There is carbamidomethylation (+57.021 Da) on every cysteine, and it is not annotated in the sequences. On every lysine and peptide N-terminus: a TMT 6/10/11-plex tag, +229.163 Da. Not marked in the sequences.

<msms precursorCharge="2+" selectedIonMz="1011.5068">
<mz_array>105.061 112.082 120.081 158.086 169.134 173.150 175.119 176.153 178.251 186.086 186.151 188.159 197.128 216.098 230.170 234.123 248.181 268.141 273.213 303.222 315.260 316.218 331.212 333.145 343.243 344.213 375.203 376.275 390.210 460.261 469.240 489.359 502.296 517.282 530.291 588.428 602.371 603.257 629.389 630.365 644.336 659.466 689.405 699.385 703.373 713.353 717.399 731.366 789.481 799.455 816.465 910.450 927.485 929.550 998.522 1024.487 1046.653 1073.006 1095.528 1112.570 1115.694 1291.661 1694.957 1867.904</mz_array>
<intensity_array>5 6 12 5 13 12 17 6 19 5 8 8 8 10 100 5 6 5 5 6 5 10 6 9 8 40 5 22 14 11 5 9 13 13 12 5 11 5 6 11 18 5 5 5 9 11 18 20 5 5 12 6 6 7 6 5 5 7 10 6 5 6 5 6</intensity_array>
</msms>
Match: NWNSPVANFIMESQR
Conf.: high, 99%
PTMs: only the fixed ones
Precursor error: -0.1 ppm
Matched intensity: 49%
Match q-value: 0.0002
Organism: Homo sapiens
Residues the ladder does not order: P5-V6, F9-E12, S13-Q14
Peak assignments: y1 = 175.12; y3 = 390.21; y7 = 910.45; y8 = 1024.49; y9 = 1095.53; y11 = 1291.66; b1 = 344.21; b2 = 530.29; b3 = 644.34; b4 = 731.37; b6 = 927.49; b7 = 998.52; b8 = 1112.57; b4-H2O = 713.35; a1 = 316.22; a2 = 502.30; a4 = 703.37; NFI internal = 375.20; F immonium = 120.08; intact tag = 230.17

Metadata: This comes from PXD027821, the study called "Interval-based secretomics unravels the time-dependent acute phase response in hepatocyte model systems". The sample was taken from Homo sapiens. Secretomes dried, processed by SP3, digested with trypsin/LysC, TMT-labelled, pooled, high-pH reversed-phase fractionated into 8 fractions; nanoLC C18 50 cm, DDA on Q Exactive Plus or Orbitrap Fusion Lumos. Sample details: material: secretome (cell culture supernatant). Proteins were proteolysed with trypsin.